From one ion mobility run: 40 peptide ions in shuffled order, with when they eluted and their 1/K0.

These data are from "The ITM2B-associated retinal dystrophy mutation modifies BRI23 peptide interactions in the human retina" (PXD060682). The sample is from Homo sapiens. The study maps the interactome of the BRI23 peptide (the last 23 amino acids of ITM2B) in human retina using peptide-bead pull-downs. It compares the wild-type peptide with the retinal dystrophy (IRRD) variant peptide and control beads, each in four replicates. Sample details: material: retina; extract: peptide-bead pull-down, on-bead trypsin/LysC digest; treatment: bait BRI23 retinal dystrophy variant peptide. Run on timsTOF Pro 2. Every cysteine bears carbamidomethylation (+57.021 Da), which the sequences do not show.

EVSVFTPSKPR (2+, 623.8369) RT 15.4 min; 1/K0 = 0.972
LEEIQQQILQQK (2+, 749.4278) RT 24.9 min; 1/K0 = 1.053
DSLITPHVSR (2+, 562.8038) RT 15.4 min; 1/K0 = 0.884
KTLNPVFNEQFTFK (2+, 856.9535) RT 32.0 min; 1/K0 = 1.122
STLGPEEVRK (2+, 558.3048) RT 9.1 min; 1/K0 = 0.885
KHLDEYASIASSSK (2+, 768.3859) RT 12.2 min; 1/K0 = 1.030
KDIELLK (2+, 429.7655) RT 16.2 min; 1/K0 = 0.792
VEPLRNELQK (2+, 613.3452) RT 12.5 min; 1/K0 = 0.912
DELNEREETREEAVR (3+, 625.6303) RT 9.4 min; 1/K0 = 0.875
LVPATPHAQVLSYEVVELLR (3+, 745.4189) RT 41.9 min; 1/K0 = 0.938
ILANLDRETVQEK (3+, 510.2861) RT 16.6 min; 1/K0 = 0.812
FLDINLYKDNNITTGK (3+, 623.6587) RT 31.9 min; 1/K0 = 0.916
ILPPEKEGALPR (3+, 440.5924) RT 15.7 min; 1/K0 = 0.784
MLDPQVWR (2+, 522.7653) RT 27.4 min; 1/K0 = 0.856
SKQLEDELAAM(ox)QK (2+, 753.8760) RT 23.2 min; 1/K0 = 1.025
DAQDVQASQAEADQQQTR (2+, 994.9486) RT 9.2 min; 1/K0 = 1.130
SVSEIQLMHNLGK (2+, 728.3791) RT 27.2 min; 1/K0 = 1.059
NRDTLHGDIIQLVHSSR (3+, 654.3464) RT 25.3 min; 1/K0 = 0.963
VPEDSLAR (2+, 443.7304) RT 9.9 min; 1/K0 = 0.784
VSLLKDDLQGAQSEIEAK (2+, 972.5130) RT 28.1 min; 1/K0 = 1.195
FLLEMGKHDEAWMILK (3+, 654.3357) RT 37.6 min; 1/K0 = 0.910
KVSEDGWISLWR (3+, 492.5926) RT 36.1 min; 1/K0 = 0.775
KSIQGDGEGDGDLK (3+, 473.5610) RT 7.1 min; 1/K0 = 0.755
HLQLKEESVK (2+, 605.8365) RT 8.8 min; 1/K0 = 0.950
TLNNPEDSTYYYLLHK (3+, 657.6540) RT 31.7 min; 1/K0 = 0.915
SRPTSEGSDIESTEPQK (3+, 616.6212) RT 8.1 min; 1/K0 = 0.915
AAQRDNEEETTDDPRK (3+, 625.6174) RT 5.1 min; 1/K0 = 0.862
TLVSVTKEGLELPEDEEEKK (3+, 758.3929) RT 26.4 min; 1/K0 = 1.012
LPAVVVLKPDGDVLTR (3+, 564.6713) RT 32.6 min; 1/K0 = 0.874
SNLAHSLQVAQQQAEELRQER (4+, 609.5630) RT 30.6 min; 1/K0 = 0.904
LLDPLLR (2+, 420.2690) RT 31.0 min; 1/K0 = 0.790
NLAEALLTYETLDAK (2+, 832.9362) RT 41.9 min; 1/K0 = 1.157
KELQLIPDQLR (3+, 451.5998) RT 28.3 min; 1/K0 = 0.785
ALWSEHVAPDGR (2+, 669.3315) RT 19.4 min; 1/K0 = 0.987
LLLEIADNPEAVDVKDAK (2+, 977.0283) RT 32.3 min; 1/K0 = 1.232
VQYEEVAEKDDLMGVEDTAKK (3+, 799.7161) RT 23.3 min; 1/K0 = 1.050
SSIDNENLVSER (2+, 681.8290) RT 15.3 min; 1/K0 = 0.968
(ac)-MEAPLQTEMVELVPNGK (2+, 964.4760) RT 42.0 min; 1/K0 = 1.235
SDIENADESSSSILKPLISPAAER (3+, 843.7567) RT 33.2 min; 1/K0 = 0.979
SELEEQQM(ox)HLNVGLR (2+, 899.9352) RT 26.1 min; 1/K0 = 1.124